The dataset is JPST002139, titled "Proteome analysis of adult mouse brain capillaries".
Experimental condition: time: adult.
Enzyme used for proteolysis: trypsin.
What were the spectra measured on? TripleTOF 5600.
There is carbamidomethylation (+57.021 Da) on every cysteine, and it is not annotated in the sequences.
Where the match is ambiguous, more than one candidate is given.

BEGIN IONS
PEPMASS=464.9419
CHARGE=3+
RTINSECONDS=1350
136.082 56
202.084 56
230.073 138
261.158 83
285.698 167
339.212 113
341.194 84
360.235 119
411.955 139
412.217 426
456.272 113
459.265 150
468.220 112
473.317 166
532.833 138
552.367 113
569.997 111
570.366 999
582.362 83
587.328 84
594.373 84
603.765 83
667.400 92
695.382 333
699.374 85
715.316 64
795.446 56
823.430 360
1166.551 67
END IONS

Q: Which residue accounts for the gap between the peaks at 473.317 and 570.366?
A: The gap is 97.049, which matches proline (P), residue mass 97.053.

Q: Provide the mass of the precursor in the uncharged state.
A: By the relation M = (m/z − 1.00728) × 3, M is 1391.804 Da.

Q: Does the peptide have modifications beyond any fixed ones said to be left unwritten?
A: Negative.

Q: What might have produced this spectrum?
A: DNVRPLQPLGKR, probability 99%

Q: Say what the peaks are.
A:
- a2, 202.08
- b2, 230.07
- y3, 360.24
- b7^2+, 412.22
- p-NH3^3+, 459.27
- b4-NH3, 468.22
- y4, 473.32
- y9^2+, 532.83
- y5, 570.37
- y10^2+, 582.36
- b6, 695.38
- b7, 823.43

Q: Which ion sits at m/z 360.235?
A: That's y3 at m/z 360.235, in other words the last 3 residues (GKR), charge 1+.

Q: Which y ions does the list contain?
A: y3, y4, y5, y9 and y10.

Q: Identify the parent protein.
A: Carbonic anhydrase 4 (Ca4, Q64444), residues 261 to 272.